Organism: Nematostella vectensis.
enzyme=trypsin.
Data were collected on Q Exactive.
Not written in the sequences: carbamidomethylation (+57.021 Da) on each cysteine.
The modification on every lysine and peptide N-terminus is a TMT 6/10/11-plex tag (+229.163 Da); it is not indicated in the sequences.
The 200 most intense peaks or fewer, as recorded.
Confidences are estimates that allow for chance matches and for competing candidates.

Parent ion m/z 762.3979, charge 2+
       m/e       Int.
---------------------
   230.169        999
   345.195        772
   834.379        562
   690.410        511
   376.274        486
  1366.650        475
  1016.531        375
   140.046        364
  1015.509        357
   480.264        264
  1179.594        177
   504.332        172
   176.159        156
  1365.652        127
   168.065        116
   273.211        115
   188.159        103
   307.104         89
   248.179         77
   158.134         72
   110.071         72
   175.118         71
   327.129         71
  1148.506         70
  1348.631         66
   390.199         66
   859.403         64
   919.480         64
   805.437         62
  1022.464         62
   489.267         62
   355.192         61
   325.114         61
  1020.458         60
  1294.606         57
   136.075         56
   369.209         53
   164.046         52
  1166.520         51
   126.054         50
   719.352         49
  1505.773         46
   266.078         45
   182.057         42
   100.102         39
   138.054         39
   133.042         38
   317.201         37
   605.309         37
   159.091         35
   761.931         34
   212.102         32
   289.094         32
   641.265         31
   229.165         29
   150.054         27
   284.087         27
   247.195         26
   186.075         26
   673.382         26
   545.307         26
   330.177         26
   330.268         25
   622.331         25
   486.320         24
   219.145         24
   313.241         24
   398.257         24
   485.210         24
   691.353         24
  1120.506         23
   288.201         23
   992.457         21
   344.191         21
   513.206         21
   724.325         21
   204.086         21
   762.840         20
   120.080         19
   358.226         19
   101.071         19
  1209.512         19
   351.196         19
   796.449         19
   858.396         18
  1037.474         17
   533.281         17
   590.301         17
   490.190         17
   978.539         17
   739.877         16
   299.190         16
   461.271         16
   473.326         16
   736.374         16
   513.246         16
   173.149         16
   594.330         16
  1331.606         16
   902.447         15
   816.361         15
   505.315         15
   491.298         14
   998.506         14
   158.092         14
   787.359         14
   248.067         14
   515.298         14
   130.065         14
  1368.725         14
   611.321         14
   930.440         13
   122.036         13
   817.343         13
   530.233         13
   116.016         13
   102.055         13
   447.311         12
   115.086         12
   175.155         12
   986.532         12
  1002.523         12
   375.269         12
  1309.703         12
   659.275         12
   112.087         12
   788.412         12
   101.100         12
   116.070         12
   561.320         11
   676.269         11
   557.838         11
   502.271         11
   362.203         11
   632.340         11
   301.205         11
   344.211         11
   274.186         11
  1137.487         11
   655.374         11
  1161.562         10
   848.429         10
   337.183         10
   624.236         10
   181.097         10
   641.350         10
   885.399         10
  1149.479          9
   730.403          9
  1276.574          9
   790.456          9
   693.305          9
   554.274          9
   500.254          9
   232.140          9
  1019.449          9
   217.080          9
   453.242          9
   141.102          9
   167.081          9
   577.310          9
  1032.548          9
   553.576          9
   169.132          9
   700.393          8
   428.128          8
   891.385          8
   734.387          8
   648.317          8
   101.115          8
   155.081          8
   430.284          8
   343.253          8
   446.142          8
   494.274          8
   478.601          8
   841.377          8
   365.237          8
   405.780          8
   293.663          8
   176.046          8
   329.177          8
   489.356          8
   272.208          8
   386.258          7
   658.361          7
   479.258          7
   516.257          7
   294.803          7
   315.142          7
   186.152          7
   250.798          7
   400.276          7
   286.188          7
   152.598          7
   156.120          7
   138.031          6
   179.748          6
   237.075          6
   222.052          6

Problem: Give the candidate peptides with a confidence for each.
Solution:
1) DYPNDWQK (99%)

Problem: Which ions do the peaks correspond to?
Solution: 376.274 -> y1; 504.332 -> y2; 690.410 -> y3; 805.437 -> y4; 919.480 -> y5; 1016.531 -> y6; 1179.594 -> y7; 590.301 -> y7²⁺; 345.195 -> b1; 605.309 -> b3; 719.352 -> b4; 834.379 -> b5; 1020.458 -> b6; 1148.506 -> b7; 486.320 -> y2-H2O; 673.382 -> y3-NH3; 788.412 -> y4-NH3; 902.447 -> y5-NH3; 500.254 -> y6-NH3²⁺; 816.361 -> b5-H2O; 317.201 -> a1; 480.264 -> a2; 577.310 -> a3; 691.353 -> a4; 992.457 -> a6; 212.102 -> int(PN); 315.142 -> int(WQ); 327.129 -> int(PND); 490.190 -> int(YPND); 513.206 -> int(PNDW); 641.265 -> int(PNDWQ); 101.071 -> Imm-Q; 136.075 -> Imm-Y; 159.091 -> Imm-W; 230.169 -> intact tag